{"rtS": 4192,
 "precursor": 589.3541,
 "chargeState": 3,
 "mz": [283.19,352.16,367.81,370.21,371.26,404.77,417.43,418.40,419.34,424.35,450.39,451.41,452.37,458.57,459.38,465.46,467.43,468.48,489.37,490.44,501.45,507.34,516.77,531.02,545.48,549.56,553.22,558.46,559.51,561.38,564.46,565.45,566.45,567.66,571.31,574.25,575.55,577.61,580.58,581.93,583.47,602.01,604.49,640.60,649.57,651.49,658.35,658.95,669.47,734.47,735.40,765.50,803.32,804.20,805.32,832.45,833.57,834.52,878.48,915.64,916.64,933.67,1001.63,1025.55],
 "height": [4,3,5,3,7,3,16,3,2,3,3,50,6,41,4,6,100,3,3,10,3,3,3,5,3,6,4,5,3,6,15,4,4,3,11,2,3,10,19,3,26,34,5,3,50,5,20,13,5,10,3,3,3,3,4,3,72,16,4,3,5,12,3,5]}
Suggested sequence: (tmtpro)-NFPAVPANSLK(tmtpro) (99%)
Formula: C69[13C]14H134N16[15N]4O21
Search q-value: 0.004
Measured neutral mass: 1765.040 Da
Assigned peaks: 417.43 [b5²⁺]; 451.41 [y1]; 452.37 [y1 M+1]; 458.57 [y6-H2O²⁺]; 467.43 [y6²⁺]; 564.46 [y2]; 565.45 [y2 M+1]; 566.45 [b2]; 583.47 [precursor-H2O³⁺]; 602.01 [b9²⁺]; 649.57 [b10-H2O²⁺]; 651.49 [y3]; 658.35 [b10²⁺]; 734.47 [b4]; 735.40 [b4 M+1]; 765.50 [y4]; 833.57 [b5]; 834.52 [b5 M+1]; 933.67 [y6]; 1001.63 [b7]

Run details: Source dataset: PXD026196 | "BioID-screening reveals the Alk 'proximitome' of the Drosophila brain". Sample organism: Drosophila melanogaster. Conditions of this sample: material: larval brain; extract: streptavidin pull-down of biotinylated proteins. Proteins were cut into peptides with trypsin. Instrument used: Orbitrap Fusion Lumos. Fragmentation used: CID. Fragment masses are of low resolution, good to about 0.5 m/z.